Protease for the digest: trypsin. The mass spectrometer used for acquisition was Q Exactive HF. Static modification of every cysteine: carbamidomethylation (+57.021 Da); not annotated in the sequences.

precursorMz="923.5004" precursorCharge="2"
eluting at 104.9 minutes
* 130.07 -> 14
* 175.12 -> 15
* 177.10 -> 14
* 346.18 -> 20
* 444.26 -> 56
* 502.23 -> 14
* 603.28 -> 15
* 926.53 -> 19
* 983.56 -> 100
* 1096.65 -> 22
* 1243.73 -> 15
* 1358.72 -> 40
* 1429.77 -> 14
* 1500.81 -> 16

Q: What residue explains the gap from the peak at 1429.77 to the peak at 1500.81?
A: Here the gap is 71.04, a match for alanine (A) with its residue mass of 71.04.

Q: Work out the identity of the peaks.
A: 175.12: y1 +R; 444.26: y4 +PAT; 926.53: y9; 983.56: y10 +G; 1096.65: y11 +I; 1243.73: y12 +F; 1358.72: y13 +D; 1429.77: y14 +A; 1500.81: y15 +A; 346.18: b3 +TPF; 603.28: b6 +AAD; 502.23: int. PFAAD

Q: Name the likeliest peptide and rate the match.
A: TPFAADFIGAANLLPATR 99%

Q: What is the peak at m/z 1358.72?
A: m/z 1358.72 is assigned as y13, that is, the last 13 residues (DFIGAANLLPATR), charge 1+.

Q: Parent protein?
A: ABC-type quaternary amine transporter (F6W70_16980, A0AAD3ZXP1, Microbacterium maritypicum), residues 228 to 245 (shared; other genes: 2).